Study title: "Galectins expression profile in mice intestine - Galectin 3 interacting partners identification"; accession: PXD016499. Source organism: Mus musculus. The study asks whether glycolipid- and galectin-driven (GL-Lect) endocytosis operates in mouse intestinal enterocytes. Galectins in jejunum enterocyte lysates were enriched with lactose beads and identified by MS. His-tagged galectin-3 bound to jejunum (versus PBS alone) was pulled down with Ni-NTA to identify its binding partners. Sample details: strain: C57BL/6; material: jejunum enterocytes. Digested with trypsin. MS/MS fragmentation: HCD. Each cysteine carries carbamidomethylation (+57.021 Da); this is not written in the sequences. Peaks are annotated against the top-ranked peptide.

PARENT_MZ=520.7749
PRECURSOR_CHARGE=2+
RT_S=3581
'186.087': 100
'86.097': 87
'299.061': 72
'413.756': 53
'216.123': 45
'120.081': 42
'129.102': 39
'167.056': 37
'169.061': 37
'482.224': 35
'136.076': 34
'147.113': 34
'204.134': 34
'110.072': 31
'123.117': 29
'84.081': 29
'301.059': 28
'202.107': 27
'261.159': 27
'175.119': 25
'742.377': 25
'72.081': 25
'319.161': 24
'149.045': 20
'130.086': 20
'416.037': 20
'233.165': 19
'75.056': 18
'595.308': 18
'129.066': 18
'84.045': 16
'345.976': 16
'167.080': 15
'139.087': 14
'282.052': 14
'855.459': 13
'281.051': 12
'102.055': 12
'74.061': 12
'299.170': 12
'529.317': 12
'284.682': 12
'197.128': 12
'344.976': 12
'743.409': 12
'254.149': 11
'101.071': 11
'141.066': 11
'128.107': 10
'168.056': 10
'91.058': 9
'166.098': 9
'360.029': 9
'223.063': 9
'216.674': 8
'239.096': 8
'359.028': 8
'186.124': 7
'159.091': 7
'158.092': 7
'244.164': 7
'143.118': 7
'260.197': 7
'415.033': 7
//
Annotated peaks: [(84.045, "Q-NH3 immonium"), (84.081, "K-NH3 immonium"), (86.097, "L/I immonium"), (101.071, "Q immonium"), (120.081, "F immonium"), (129.102, "y1-H2O"), (130.086, "y1-NH3"), (136.076, "Y immonium"), (147.113, "y1"), (158.092, "a2"), (169.061, "b2-NH3"), (186.087, "b2"), (186.124, "y2-H2O"), (204.134, "y2"), (299.170, "b3"), (319.161, "y3"), (482.224, "y4"), (595.308, "y5"), (742.377, "y6"), (855.459, "y7")]
Peptide matches:
1. GQIFIYDGK, probability 99%
Modifications: none
Monoisotopic mass: 1039.5338 Da
Matched intensity: 44%
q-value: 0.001
Protein's organism: Mus musculus
Termini: one end was not made by the enzyme